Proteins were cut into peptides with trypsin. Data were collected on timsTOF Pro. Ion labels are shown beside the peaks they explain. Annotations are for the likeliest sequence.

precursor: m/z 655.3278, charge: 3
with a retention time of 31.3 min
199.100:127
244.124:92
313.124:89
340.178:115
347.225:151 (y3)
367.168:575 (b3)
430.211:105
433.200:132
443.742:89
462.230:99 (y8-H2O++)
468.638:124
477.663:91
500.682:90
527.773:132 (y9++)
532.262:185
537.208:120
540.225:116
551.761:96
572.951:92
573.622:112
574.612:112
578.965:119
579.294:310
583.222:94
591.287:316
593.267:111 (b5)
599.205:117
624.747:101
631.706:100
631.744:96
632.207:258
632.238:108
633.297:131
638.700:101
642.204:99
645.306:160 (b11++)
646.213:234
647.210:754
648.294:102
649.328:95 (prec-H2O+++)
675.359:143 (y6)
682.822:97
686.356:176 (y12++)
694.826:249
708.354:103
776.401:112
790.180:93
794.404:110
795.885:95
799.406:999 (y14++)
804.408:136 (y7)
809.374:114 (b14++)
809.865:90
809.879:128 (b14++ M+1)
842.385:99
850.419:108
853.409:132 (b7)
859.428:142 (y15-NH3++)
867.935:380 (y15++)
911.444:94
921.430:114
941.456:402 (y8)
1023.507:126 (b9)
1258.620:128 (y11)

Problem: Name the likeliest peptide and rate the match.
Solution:
- TQHPEIFGLHENVDISK, near certain

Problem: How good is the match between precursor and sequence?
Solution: The expected m/z is 655.3339, making the error -9.3 ppm.